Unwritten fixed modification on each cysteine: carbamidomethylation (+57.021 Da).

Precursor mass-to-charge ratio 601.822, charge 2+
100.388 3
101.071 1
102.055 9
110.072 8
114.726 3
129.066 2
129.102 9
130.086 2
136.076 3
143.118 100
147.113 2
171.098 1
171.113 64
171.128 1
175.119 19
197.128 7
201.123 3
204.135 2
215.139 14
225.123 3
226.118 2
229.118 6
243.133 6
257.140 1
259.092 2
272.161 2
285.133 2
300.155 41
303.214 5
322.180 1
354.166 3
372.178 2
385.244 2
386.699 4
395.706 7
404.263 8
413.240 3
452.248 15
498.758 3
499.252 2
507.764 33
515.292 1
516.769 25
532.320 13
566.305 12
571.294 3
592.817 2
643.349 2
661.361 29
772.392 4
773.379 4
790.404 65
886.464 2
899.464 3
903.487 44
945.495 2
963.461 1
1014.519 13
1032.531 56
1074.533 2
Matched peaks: y1 +R = 175.12 | y2 +K = 303.21 | y3 +T = 404.26 | y4 +Q = 532.32 | y5 +E = 661.36 | y6 +E = 790.40 | y6++ = 395.71 | y7 +I = 903.49 | y7++ = 452.25 | y8 +E = 1032.53 | y8++ = 516.77 | y9++ +V = 566.31 | b2 +AV = 171.11 | b3 +E = 300.16 | b4 +I = 413.24 | y4-NH3 = 515.29 | y5-H2O = 643.35 | y5-H2O++ = 322.18 | y6-H2O = 772.39 | y6-NH3 = 773.38 | y6-H2O++ = 386.70 | y7-NH3 = 886.46 | y8-H2O = 1014.52 | y8-H2O++ = 507.76 | a2 = 143.12 | a3 = 272.16 | a4 = 385.24 | precursor-H2O++ = 592.82 | int. VE-CO = 201.12 | int. EI-CO = 215.14 | int. EI-H2O = 225.12 | int. VE = 229.12 | int. EI = 243.13 | int. EE = 259.09 | int. EIE-H2O = 354.17 | int. EIE = 372.18 | immonium Q = 101.07 | immonium E = 102.06
Interpretation: AVEIEEQTKR [99%]
Modified residues: none | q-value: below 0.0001 | From protein: Prolactin (PRL, P01236) | Location: 144-153 | Species: Homo sapiens

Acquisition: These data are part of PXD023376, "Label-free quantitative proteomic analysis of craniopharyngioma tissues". The material is from Homo sapiens. The sample: material: tumor tissue; clinical group: adamantinomatous craniopharyngioma. Digest: trypsin. How were the spectra acquired? On Q Exactive Plus, using HCD.